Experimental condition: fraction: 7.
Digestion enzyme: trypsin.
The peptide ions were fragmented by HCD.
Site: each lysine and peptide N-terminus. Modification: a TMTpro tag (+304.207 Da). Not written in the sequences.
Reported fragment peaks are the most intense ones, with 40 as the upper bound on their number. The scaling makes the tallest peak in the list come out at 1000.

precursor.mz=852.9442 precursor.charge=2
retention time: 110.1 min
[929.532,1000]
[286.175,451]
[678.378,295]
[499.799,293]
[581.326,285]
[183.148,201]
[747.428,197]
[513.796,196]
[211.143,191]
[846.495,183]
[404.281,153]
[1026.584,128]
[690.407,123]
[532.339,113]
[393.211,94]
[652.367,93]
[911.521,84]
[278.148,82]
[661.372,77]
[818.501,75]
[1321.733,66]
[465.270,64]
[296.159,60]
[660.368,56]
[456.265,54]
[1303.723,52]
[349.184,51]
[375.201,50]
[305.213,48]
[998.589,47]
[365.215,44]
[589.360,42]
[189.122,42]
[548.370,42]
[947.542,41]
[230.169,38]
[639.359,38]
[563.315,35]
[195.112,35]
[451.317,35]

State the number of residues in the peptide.
Length: 14 residues.

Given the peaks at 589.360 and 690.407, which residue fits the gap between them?
Subtraction gives 101.047, which matches the residue mass of threonine (T) (101.048).

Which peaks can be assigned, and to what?
183.148 (int PL-28) | 189.122 (y2) | 195.112 (int PP) | 211.143 (int PL) | 278.148 (int PPT-18) | 286.175 (y3) | 296.159 (int PPT) | 305.213 (intact tag) | 393.211 (int PPPT) | 404.281 (b1) | 532.339 (b2) | 563.315 (y6-18) | 581.326 (y6) | 589.360 (b3) | 660.368 (y7-18) | 678.378 (y7) | 690.407 (b4) | 747.428 (b5) | 818.501 (a6) | 846.495 (b6) | 929.532 (b7-98) | 1026.584 (b8-98) | 1321.733 (b11-98)

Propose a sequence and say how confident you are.
VQGTGVT(+79.97)PPPTPLG 0.99

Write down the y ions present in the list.
y2, y3, y6 and y7.

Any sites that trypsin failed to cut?
No missed sites.

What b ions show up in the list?
b1, b2, b3, b4, b5 and b6.